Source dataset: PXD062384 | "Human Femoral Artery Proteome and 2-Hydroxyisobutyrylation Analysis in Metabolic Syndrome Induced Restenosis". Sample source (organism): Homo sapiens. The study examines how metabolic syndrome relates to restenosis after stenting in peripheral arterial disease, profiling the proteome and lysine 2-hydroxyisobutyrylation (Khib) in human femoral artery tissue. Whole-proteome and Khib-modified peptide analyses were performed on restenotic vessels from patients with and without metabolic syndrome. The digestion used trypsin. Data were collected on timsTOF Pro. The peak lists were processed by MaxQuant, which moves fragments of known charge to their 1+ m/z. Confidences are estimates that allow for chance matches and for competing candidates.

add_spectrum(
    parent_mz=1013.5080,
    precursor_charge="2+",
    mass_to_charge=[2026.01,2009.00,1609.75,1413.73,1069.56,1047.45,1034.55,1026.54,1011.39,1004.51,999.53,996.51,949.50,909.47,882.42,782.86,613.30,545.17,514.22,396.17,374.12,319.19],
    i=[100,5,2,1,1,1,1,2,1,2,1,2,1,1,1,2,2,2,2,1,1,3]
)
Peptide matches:
#1 EQANAVSEAVVSSVNTVATK plus a sodium ion in place of a proton (+21.982 Da), site not determined: 0.40
#2 something unlisted: 0.60
Measured neutral mass: 2025.001 Da
Peak identities:
precursor	2026.01
y3	319.19
b5	514.22
precursor-H2O++	1004.51
b6	613.30
y14	1413.73